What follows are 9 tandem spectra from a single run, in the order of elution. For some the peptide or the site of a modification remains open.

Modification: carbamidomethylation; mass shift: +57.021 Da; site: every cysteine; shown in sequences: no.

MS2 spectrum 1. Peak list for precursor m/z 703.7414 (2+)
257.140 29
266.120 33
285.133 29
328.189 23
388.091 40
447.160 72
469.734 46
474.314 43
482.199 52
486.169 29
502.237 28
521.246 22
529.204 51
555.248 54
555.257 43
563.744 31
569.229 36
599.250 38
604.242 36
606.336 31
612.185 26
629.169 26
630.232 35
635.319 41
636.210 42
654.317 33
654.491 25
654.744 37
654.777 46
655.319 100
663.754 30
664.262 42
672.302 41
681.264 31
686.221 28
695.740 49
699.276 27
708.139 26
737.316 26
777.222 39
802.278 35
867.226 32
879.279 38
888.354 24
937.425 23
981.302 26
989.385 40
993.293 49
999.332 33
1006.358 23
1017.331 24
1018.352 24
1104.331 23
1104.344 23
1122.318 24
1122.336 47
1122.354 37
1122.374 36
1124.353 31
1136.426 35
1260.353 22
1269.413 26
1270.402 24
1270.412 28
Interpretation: HFEDTSY(+79.97)GY(+79.97)K (99%)
Elemental formula: C57H77N13O25P2; Theoretical neutral mass: 1405.4629 Da
Marked peaks:
257.140 29 a2+
266.120 33 unknown
285.133 29 b2+
328.189 23 unknown
388.091 40 internal-SY(+79.97)G
447.160 72 y3+
469.734 46 unknown
474.314 43 unknown
482.199 52 unknown
486.169 29 unknown
502.237 28 unknown
521.246 22 unknown
529.204 51 b4+
555.248 54 unknown
555.257 43 unknown
563.744 31 unknown
569.229 36 unknown
599.250 38 unknown
604.242 36 unknown
606.336 31 unknown
612.185 26 unknown
629.169 26 unknown
630.232 35 unknown
635.319 41 unknown
636.210 42 unknown
654.317 33 unknown
654.491 25 unknown
654.744 37 parent-H3PO4++
654.777 46 unknown
655.319 100 unknown
663.754 30 unknown
664.262 42 unknown
672.302 41 unknown
681.264 31 unknown
686.221 28 unknown
695.740 49 unknown
699.276 27 b6-H2O+
708.139 26 unknown
737.316 26 unknown
777.222 39 y5+
802.278 35 unknown
867.226 32 unknown
879.279 38 unknown
888.354 24 unknown
937.425 23 unknown
981.302 26 unknown
989.385 40 unknown
993.293 49 y7+
999.332 33 b8-H2O+
1006.358 23 unknown
1017.331 24 b8+
1018.352 24 unknown
1104.331 23 y8-H2O+
1104.344 23 unknown
1122.318 24 unknown
1122.336 47 y8+
1122.354 37 unknown
1122.374 36 unknown
1124.353 31 unknown
1136.426 35 unknown
1260.353 22 b9+
1269.413 26 y9+
1270.402 24 unknown
1270.412 28 y9+ isotope

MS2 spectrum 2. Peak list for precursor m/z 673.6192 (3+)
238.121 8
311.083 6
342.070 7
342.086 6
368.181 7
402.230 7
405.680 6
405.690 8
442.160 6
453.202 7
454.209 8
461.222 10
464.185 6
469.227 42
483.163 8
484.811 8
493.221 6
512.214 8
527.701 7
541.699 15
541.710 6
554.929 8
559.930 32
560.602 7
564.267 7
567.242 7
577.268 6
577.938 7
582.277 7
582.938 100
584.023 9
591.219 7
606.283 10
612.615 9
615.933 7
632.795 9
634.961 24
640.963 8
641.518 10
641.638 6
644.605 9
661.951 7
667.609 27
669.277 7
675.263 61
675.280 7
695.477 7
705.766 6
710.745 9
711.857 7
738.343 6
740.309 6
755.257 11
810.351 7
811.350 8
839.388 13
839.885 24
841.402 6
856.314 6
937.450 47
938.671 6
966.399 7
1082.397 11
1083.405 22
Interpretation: SSS(+79.97)PCRTPEPDNDAHLR (60%); else SS(+79.97)SPCRTPEPDNDAHLR (15%); else S(+79.97)SSPCRTPEPDNDAHLR (15%)
Too few site-determining ions to place the modification firmly.
Marked peaks, assuming the first:
238.121 8 unknown
311.083 6 unknown
342.070 7 b3+
342.086 6 unknown
368.181 7 unknown
402.230 7 unknown
405.680 6 unknown
405.690 8 unknown
442.160 6 internal-PDND
453.202 7 unknown
454.209 8 unknown
461.222 10 unknown
464.185 6 unknown
469.227 42 y8++
483.163 8 unknown
484.811 8 unknown
493.221 6 unknown
512.214 8 unknown
527.701 7 unknown
541.699 15 b9++
541.710 6 unknown
554.929 8 unknown
559.930 32 y14+++
560.602 7 unknown
564.267 7 unknown
567.242 7 unknown
577.268 6 unknown
577.938 7 unknown
582.277 7 y10++
582.938 100 unknown
584.023 9 unknown
591.219 7 unknown
606.283 10 unknown
612.615 9 unknown
615.933 7 unknown
632.795 9 y11++
634.961 24 unknown
640.963 8 parent-H3PO4+++
641.518 10 unknown
641.638 6 unknown
644.605 9 y16+++
661.951 7 unknown
667.609 27 parent-H2O+++
669.277 7 unknown
675.263 61 unknown
675.280 7 unknown
695.477 7 unknown
705.766 6 unknown
710.745 9 unknown
711.857 7 unknown
738.343 6 unknown
740.309 6 unknown
755.257 11 b6+
810.351 7 unknown
811.350 8 unknown
839.388 13 y14++
839.885 24 y14++ isotope
841.402 6 unknown
856.314 6 b7+
937.450 47 y8+
938.671 6 unknown
966.399 7 y16++
1082.397 11 b9+
1083.405 22 unknown

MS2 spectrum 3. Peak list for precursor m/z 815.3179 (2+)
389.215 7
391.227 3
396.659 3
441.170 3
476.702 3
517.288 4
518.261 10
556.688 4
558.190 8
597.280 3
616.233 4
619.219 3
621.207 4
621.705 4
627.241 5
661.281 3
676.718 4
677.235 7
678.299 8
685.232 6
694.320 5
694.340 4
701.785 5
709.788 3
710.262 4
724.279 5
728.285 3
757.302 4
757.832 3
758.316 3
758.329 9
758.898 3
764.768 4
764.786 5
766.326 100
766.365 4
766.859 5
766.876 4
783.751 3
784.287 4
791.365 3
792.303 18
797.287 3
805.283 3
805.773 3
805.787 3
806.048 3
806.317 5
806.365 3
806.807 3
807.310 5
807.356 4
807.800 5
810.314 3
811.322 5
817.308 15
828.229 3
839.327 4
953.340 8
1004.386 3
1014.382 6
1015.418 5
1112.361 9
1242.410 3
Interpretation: LFQECCPHS(+79.97)TDR (65%); else LFQECCPHST(+79.97)DR (35%)
Too few site-determining ions to place the modification firmly.
Marked peaks, assuming the first:
389.215 7 b3+
391.227 3 unknown
396.659 3 y6++
441.170 3 unknown
476.702 3 unknown
517.288 4 unknown
518.261 10 b4+
556.688 4 y8++
558.190 8 y4+
597.280 3 y5-H3PO4+
616.233 4 unknown
619.219 3 unknown
621.207 4 y9++
621.705 4 y9++ isotope
627.241 5 unknown
661.281 3 unknown
676.718 4 y10-NH3++
677.235 7 y5-H2O+
678.299 8 b5+
685.232 6 y10++
694.320 5 y6-H3PO4+
694.340 4 unknown
701.785 5 unknown
709.788 3 y11-H3PO4++
710.262 4 unknown
724.279 5 unknown
728.285 3 unknown
757.302 4 unknown
757.832 3 unknown
758.316 3 unknown
758.329 9 unknown
758.898 3 unknown
764.768 4 unknown
764.786 5 unknown
766.326 100 parent-H3PO4++
766.365 4 unknown
766.859 5 unknown
766.876 4 unknown
783.751 3 unknown
784.287 4 unknown
791.365 3 unknown
792.303 18 y6+
797.287 3 unknown
805.283 3 unknown
805.773 3 unknown
805.787 3 unknown
806.048 3 unknown
806.317 5 parent-H2O++
806.365 3 unknown
806.807 3 parent-NH3++
807.310 5 parent-NH3++ isotope
807.356 4 unknown
807.800 5 unknown
810.314 3 unknown
811.322 5 unknown
817.308 15 unknown
828.229 3 unknown
839.327 4 unknown
953.340 8 unknown
1004.386 3 unknown
1014.382 6 y8-H3PO4+
1015.418 5 unknown
1112.361 9 y8+
1242.410 3 unknown

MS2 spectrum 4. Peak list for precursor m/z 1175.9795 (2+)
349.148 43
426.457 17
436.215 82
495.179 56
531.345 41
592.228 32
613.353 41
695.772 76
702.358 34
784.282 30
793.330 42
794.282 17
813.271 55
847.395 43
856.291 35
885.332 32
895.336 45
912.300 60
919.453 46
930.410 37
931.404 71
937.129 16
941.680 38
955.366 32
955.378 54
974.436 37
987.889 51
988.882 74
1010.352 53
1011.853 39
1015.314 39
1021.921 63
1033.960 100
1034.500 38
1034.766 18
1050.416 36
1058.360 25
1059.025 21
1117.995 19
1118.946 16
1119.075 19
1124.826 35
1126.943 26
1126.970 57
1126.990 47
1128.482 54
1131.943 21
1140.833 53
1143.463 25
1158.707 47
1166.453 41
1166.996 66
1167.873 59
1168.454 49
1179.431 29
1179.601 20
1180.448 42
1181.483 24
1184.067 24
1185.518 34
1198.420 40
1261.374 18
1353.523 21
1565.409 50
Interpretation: NHLS(+79.97)PQQGGATPQVPS(+79.97)PCCR (55%); else NHLSPQQGGAT(+79.97)PQVPS(+79.97)PCCR (35%)
Too few site-determining ions to place the modification firmly.
Marked peaks, assuming the first:
349.148 43 unknown
426.457 17 unknown
436.215 82 unknown
495.179 56 y3+
531.345 41 unknown
592.228 32 y4+
613.353 41 unknown
695.772 76 unknown
702.358 34 unknown
784.282 30 unknown
793.330 42 unknown
794.282 17 unknown
813.271 55 unknown
847.395 43 unknown
856.291 35 y6+
885.332 32 unknown
895.336 45 unknown
912.300 60 unknown
919.453 46 unknown
930.410 37 unknown
931.404 71 unknown
937.129 16 unknown
941.680 38 unknown
955.366 32 y7+
955.378 54 unknown
974.436 37 unknown
987.889 51 unknown
988.882 74 unknown
1010.352 53 unknown
1011.853 39 unknown
1015.314 39 unknown
1021.921 63 unknown
1033.960 100 unknown
1034.500 38 unknown
1034.766 18 unknown
1050.416 36 y18++
1058.360 25 unknown
1059.025 21 unknown
1117.995 19 unknown
1118.946 16 y19++
1119.075 19 unknown
1124.826 35 unknown
1126.943 26 unknown
1126.970 57 unknown
1126.990 47 parent-H3PO4++
1128.482 54 unknown
1131.943 21 unknown
1140.833 53 unknown
1143.463 25 unknown
1158.707 47 unknown
1166.453 41 unknown
1166.996 66 unknown
1167.873 59 unknown
1168.454 49 unknown
1179.431 29 unknown
1179.601 20 unknown
1180.448 42 y9+
1181.483 24 unknown
1184.067 24 unknown
1185.518 34 unknown
1198.420 40 unknown
1261.374 18 unknown
1353.523 21 unknown
1565.409 50 unknown

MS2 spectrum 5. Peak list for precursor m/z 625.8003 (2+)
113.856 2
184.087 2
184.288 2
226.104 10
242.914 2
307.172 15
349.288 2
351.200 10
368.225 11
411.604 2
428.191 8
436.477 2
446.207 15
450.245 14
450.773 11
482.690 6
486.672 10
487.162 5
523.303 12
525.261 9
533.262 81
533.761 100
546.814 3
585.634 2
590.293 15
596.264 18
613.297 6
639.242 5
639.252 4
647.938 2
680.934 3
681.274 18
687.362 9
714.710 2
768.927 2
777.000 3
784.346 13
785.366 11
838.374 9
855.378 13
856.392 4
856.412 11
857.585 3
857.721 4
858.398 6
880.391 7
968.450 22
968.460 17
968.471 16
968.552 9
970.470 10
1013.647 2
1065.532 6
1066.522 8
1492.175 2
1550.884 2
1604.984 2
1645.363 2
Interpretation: ANPLAY(+79.97)GISHK (98%)
Elemental formula: C53H84N15O18P; Theoretical neutral mass: 1249.5856 Da
Marked peaks:
113.856 2 unknown
184.087 2 unknown
184.288 2 unknown
226.104 10 unknown
242.914 2 unknown
307.172 15 unknown
349.288 2 unknown
351.200 10 unknown
368.225 11 unknown
411.604 2 unknown
428.191 8 y7++
436.477 2 unknown
446.207 15 unknown
450.245 14 unknown
450.773 11 unknown
482.690 6 unknown
486.672 10 unknown
487.162 5 unknown
523.303 12 y5-H2O+
525.261 9 unknown
533.262 81 y9++
533.761 100 y9++ isotope
546.814 3 unknown
585.634 2 unknown
590.293 15 y10++
596.264 18 unknown
613.297 6 unknown
639.242 5 unknown
639.252 4 unknown
647.938 2 unknown
680.934 3 unknown
681.274 18 unknown
687.362 9 unknown
714.710 2 unknown
768.927 2 unknown
777.000 3 unknown
784.346 13 y6+
785.366 11 unknown
838.374 9 unknown
855.378 13 y7+
856.392 4 unknown
856.412 11 unknown
857.585 3 unknown
857.721 4 unknown
858.398 6 unknown
880.391 7 b8+
968.450 22 unknown
968.460 17 y8+
968.471 16 unknown
968.552 9 unknown
970.470 10 unknown
1013.647 2 unknown
1065.532 6 y9+
1066.522 8 unknown
1492.175 2 unknown
1550.884 2 unknown
1604.984 2 unknown
1645.363 2 unknown

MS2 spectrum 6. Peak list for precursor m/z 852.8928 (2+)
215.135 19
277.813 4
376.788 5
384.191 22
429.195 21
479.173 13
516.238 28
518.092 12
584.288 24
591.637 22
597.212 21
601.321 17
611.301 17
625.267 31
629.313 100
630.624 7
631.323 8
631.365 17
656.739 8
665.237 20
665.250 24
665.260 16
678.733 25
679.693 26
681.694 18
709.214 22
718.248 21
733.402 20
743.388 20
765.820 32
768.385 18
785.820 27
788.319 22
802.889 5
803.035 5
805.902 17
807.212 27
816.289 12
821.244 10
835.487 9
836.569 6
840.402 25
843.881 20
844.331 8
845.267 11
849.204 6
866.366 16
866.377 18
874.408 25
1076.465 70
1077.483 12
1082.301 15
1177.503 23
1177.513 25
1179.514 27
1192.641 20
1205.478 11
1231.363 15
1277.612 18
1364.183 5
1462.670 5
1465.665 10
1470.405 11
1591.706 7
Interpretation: LEGEVTPNSLSTSY(+79.97)K (99%)
Elemental formula: C70H114N17O30P; Theoretical neutral mass: 1703.7655 Da
Marked peaks:
215.135 19 a2+
277.813 4 unknown
376.788 5 unknown
384.191 22 unknown
429.195 21 b4+
479.173 13 unknown
516.238 28 unknown
518.092 12 unknown
584.288 24 unknown
591.637 22 unknown
597.212 21 unknown
601.321 17 a6+
611.301 17 b6-H2O+
625.267 31 unknown
629.313 100 b6+
630.624 7 unknown
631.323 8 unknown
631.365 17 unknown
656.739 8 unknown
665.237 20 unknown
665.250 24 y5+
665.260 16 unknown
678.733 25 unknown
679.693 26 unknown
681.694 18 unknown
709.214 22 unknown
718.248 21 unknown
733.402 20 unknown
743.388 20 unknown
765.820 32 unknown
768.385 18 unknown
785.820 27 unknown
788.319 22 unknown
802.889 5 unknown
803.035 5 unknown
805.902 17 unknown
807.212 27 unknown
816.289 12 unknown
821.244 10 unknown
835.487 9 unknown
836.569 6 unknown
840.402 25 b8+
843.881 20 parent-H2O++
844.331 8 unknown
845.267 11 unknown
849.204 6 unknown
866.366 16 unknown
866.377 18 unknown
874.408 25 unknown
1076.465 70 y9+
1077.483 12 unknown
1082.301 15 unknown
1177.503 23 unknown
1177.513 25 y10+
1179.514 27 unknown
1192.641 20 unknown
1205.478 11 unknown
1231.363 15 unknown
1277.612 18 unknown
1364.183 5 unknown
1462.670 5 y13+
1465.665 10 unknown
1470.405 11 unknown
1591.706 7 y14+

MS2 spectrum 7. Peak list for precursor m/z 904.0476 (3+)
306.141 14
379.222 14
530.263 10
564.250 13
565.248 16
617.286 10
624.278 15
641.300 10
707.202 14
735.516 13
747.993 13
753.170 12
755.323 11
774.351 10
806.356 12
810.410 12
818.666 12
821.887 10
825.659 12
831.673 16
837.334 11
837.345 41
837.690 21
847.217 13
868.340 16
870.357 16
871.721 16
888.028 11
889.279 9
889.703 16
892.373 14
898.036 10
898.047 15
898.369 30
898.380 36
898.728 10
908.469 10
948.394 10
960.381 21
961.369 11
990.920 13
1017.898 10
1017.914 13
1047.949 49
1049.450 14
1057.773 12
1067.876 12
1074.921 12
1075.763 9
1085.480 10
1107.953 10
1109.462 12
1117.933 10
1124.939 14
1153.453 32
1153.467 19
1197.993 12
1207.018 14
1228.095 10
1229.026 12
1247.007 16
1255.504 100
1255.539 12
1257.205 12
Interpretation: TVGFGTNNSEHITY(+79.97)LEHNPY(+79.97)EK (90%)
Elemental formula: C113H166N30O44P2; Theoretical neutral mass: 2709.1149 Da
Marked peaks:
306.141 14 internal-FGT
379.222 14 unknown
530.263 10 unknown
564.250 13 unknown
565.248 16 unknown
617.286 10 unknown
624.278 15 unknown
641.300 10 unknown
707.202 14 unknown
735.516 13 unknown
747.993 13 unknown
753.170 12 unknown
755.323 11 unknown
774.351 10 b8-NH3+
806.356 12 unknown
810.410 12 unknown
818.666 12 unknown
821.887 10 unknown
825.659 12 unknown
831.673 16 unknown
837.334 11 y20+++
837.345 41 unknown
837.690 21 unknown
847.217 13 unknown
868.340 16 unknown
870.357 16 y21+++
871.721 16 unknown
888.028 11 unknown
889.279 9 unknown
889.703 16 unknown
892.373 14 unknown
898.036 10 unknown
898.047 15 parent-H2O+++
898.369 30 parent-NH3+++
898.380 36 parent-H2O+++ isotope
898.728 10 unknown
908.469 10 unknown
948.394 10 unknown
960.381 21 y14++
961.369 11 unknown
990.920 13 b17++
1017.898 10 unknown
1017.914 13 unknown
1047.949 49 b18++
1049.450 14 unknown
1057.773 12 unknown
1067.876 12 unknown
1074.921 12 unknown
1075.763 9 unknown
1085.480 10 unknown
1107.953 10 unknown
1109.462 12 y8+
1117.933 10 unknown
1124.939 14 y17++
1153.453 32 unknown
1153.467 19 y18++
1197.993 12 unknown
1207.018 14 unknown
1228.095 10 unknown
1229.026 12 unknown
1247.007 16 y20-NH3++
1255.504 100 y20++
1255.539 12 unknown
1257.205 12 unknown

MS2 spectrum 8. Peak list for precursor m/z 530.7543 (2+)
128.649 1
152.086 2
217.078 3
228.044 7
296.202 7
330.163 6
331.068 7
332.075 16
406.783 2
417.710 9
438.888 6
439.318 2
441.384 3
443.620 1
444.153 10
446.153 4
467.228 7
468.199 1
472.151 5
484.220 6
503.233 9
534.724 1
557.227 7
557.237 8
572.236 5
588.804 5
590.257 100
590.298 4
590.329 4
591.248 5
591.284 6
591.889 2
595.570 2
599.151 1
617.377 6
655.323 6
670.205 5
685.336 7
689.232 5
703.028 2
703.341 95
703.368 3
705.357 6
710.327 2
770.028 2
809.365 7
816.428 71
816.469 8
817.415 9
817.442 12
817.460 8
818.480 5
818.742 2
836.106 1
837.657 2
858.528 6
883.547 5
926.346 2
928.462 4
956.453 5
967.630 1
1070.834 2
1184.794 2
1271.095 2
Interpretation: DELLSY(+79.97)IK (80%)
Marked peaks:
128.649 1 unknown
152.086 2 unknown
217.078 3 a2+
228.044 7 unknown
296.202 7 unknown
330.163 6 a3+
331.068 7 internal-SY(+79.97)
332.075 16 unknown
406.783 2 unknown
417.710 9 unknown
438.888 6 unknown
439.318 2 unknown
441.384 3 unknown
443.620 1 unknown
444.153 10 internal-LSY(+79.97)
446.153 4 unknown
467.228 7 unknown
468.199 1 unknown
472.151 5 unknown
484.220 6 unknown
503.233 9 y3+
534.724 1 unknown
557.227 7 unknown
557.237 8 internal-LLSY(+79.97)
572.236 5 unknown
588.804 5 unknown
590.257 100 y4+
590.298 4 unknown
590.329 4 unknown
591.248 5 unknown
591.284 6 unknown
591.889 2 unknown
595.570 2 unknown
599.151 1 unknown
617.377 6 unknown
655.323 6 unknown
670.205 5 unknown
685.336 7 y5-H2O+
689.232 5 unknown
703.028 2 unknown
703.341 95 y5+
703.368 3 unknown
705.357 6 unknown
710.327 2 unknown
770.028 2 unknown
809.365 7 unknown
816.428 71 y6+
816.469 8 unknown
817.415 9 unknown
817.442 12 unknown
817.460 8 unknown
818.480 5 unknown
818.742 2 unknown
836.106 1 unknown
837.657 2 unknown
858.528 6 unknown
883.547 5 unknown
926.346 2 unknown
928.462 4 unknown
956.453 5 unknown
967.630 1 unknown
1070.834 2 unknown
1184.794 2 unknown
1271.095 2 unknown

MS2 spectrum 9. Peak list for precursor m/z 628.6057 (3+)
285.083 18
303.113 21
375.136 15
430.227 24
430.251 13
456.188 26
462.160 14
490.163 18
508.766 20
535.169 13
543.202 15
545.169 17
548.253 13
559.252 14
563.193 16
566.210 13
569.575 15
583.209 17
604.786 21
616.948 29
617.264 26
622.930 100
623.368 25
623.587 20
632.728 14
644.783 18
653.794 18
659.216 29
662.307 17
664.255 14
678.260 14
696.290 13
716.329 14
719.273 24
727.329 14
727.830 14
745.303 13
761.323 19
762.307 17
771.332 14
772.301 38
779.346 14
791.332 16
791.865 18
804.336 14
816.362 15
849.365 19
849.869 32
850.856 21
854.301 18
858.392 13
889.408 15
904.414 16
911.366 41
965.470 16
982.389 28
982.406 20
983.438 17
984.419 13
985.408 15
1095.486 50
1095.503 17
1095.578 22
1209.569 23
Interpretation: WDEMNILATY(+79.97)HPADK (99%)
Elemental formula: C81H119N20O28PS; Theoretical neutral mass: 1882.7961 Da
Marked peaks:
285.083 18 unknown
303.113 21 unknown
375.136 15 internal-EMN
430.227 24 y4+
430.251 13 unknown
456.188 26 y7++
462.160 14 unknown
490.163 18 internal-DEMN
508.766 20 unknown
535.169 13 unknown
543.202 15 unknown
545.169 17 unknown
548.253 13 y9++
559.252 14 unknown
563.193 16 unknown
566.210 13 unknown
569.575 15 unknown
583.209 17 unknown
604.786 21 y10++
616.948 29 unknown
617.264 26 unknown
622.930 100 parent-NH3+++
623.368 25 unknown
623.587 20 unknown
632.728 14 unknown
644.783 18 unknown
653.794 18 unknown
659.216 29 b5-NH3+
662.307 17 unknown
664.255 14 unknown
678.260 14 unknown
696.290 13 unknown
716.329 14 unknown
719.273 24 b11-NH3++
727.329 14 y12++
727.830 14 y12++ isotope
745.303 13 unknown
761.323 19 unknown
762.307 17 unknown
771.332 14 unknown
772.301 38 b6-NH3+
779.346 14 unknown
791.332 16 unknown
791.865 18 y13++
804.336 14 unknown
816.362 15 unknown
849.365 19 y14++
849.869 32 y14++ isotope
850.856 21 unknown
854.301 18 unknown
858.392 13 unknown
889.408 15 unknown
904.414 16 unknown
911.366 41 y7+
965.470 16 unknown
982.389 28 unknown
982.406 20 y8+
983.438 17 unknown
984.419 13 unknown
985.408 15 unknown
1095.486 50 y9+
1095.503 17 unknown
1095.578 22 unknown
1209.569 23 unknown

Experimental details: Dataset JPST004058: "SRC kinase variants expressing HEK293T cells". organism=Homo sapiens. Recorded for this sample: strain: HEK293T; material: cell lysate; extract: TiO2 phosphopeptide enrichment. Digestion was done with trypsin.